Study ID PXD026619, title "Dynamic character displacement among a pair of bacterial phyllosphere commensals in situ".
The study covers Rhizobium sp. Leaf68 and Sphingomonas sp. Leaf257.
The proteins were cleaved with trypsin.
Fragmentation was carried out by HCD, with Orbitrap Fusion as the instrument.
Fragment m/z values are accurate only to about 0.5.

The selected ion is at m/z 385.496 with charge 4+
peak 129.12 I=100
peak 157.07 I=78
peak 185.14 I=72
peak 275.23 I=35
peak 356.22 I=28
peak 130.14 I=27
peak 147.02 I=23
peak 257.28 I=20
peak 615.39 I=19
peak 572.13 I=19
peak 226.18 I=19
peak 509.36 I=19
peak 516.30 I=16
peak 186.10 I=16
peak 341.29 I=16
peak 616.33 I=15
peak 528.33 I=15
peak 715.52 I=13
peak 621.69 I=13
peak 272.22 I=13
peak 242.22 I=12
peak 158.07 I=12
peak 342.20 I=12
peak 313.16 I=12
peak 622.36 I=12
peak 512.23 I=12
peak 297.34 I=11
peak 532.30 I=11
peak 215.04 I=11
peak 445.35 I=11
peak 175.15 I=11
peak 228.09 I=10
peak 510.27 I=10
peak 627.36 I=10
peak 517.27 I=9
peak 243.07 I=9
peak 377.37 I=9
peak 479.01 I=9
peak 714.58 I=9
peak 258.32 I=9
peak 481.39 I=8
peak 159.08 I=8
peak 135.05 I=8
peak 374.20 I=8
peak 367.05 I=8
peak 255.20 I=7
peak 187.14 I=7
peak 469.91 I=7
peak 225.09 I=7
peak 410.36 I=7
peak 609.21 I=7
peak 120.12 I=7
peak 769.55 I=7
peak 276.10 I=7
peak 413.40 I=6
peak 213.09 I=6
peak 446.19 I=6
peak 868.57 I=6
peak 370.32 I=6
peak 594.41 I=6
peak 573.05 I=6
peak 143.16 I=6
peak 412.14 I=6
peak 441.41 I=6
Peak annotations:
m/z 147.02: y1
m/z 275.23: y2
m/z 374.20: y3
m/z 445.35: y4
m/z 516.30: y5
m/z 615.39: y6
m/z 714.58: y7
m/z 479.01: y9^2
m/z 572.13: y11^2
m/z 621.69: y12^2
m/z 185.14: b2
m/z 129.12: y1-18
m/z 356.22: y3-18
m/z 157.07: a2
m/z 512.23: b5 or b10^2
Call: LALVDANKVVAAVKK
Confidence: 0.99
PTMs: none
Formula: C70H127N19O19
Residues the ladder does not order: L1-A2, D5-A6, N7-K8